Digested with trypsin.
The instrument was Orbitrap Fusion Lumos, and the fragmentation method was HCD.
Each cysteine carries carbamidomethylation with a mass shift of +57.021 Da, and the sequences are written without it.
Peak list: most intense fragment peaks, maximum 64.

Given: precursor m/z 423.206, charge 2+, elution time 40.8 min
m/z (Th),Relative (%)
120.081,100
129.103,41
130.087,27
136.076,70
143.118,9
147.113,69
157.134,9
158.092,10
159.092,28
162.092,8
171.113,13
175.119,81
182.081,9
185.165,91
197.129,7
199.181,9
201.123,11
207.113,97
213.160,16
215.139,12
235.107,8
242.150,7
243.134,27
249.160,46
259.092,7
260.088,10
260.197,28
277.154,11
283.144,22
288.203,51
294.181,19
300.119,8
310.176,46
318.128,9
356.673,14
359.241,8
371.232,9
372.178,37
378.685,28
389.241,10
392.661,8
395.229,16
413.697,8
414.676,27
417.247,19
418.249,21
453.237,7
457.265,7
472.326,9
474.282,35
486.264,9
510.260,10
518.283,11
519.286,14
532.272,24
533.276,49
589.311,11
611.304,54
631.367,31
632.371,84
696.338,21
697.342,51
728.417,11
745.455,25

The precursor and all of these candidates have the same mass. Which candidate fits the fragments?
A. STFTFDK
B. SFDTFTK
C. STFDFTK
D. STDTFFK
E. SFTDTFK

E, sequence SFTDTFK. Matched b and y fragment ions: 2 for A, 4 for B, 3 for C, 2 for D and 6 for E.

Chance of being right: 0.99
Peak assignments:
120.081	immonium F
129.103	y1-H2O
130.087	y1-NH3
147.113	y1
207.113	a2
235.107	b2
277.154	y2-NH3
294.181	y2
300.119	internal-TDT-H2O
318.128	internal-TDT
395.229	y3
510.260	y4
611.304	y5